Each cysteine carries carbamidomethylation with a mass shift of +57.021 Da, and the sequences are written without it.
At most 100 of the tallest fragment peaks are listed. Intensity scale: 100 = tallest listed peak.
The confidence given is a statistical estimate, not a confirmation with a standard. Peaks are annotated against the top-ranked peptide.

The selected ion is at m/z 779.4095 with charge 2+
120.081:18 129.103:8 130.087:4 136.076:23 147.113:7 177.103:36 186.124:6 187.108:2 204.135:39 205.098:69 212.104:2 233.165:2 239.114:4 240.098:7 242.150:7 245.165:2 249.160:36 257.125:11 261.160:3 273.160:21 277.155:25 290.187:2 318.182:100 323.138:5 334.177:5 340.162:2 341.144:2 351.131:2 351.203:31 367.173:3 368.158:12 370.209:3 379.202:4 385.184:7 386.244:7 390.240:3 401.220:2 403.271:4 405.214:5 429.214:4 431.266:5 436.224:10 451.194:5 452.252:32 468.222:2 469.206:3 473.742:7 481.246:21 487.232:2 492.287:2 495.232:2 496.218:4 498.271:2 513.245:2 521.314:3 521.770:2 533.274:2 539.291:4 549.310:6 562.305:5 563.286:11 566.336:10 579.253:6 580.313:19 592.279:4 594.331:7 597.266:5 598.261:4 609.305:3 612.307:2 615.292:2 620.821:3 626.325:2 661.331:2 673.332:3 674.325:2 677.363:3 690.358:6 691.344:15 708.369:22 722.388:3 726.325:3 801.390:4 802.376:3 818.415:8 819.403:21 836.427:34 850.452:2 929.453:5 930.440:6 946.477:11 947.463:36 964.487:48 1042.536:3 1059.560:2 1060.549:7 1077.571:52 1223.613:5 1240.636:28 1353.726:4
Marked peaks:
147.113 → y1 +K
204.135 → y2 +G
351.203 → y3 +F
452.252 → y4 +T
580.313 → y5 +Q
708.369 → y6 +Q
836.427 → y7 +Q
964.487 → y8 +Q
1077.571 → y9 +L
539.291 → y9^2
1240.636 → y10 +Y
620.821 → y10^2
1353.726 → y11 +L
677.363 → y11^2
205.098 → b2 +GF
318.182 → b3 +L
481.246 → b4 +Y
594.331 → b5 +L
722.388 → b6 +Q
850.452 → b7 +Q
129.103 → y1-18
130.087 → y1-17
186.124 → y2-18
187.108 → y2-17
334.177 → y3-17
562.305 → y5-18
563.286 → y5-17
690.358 → y6-18
691.344 → y6-17
818.415 → y7-18
819.403 → y7-17
946.477 → y8-18
947.463 → y8-17
473.742 → y8-18^2
1059.560 → y9-18
1060.549 → y9-17
1223.613 → y10-17
612.307 → y10-17^2
177.103 → a2
290.187 → a3
566.336 → a5
233.165 → int FL-28
242.150 → int LQ
249.160 → int LY-28
257.125 → int QQ
261.160 → int FL
277.155 → int LY
370.209 → int LQQ
385.184 → int QQQ
390.240 → int LYL
405.214 → int YLQ
498.271 → int LQQQ
513.245 → int QQQQ
533.274 → int YLQQ
120.081 → immonium F
136.076 → immonium Y
Possible identities:
#1 GFLYLQQQQTFGK 99%
Mods: none; Theoretical neutral mass: 1556.7987 Da; Precursor mass error: +3.7 ppm; Share of listed intensity explained: 83%; Cleavages seen: 11 of 12; Protein match: Docking protein 2 (DOK2, O60496); Organism: Homo sapiens; Observed mass: 1556.804 Da

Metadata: Organism(s): Homo sapiens. Fragmentation | HCD.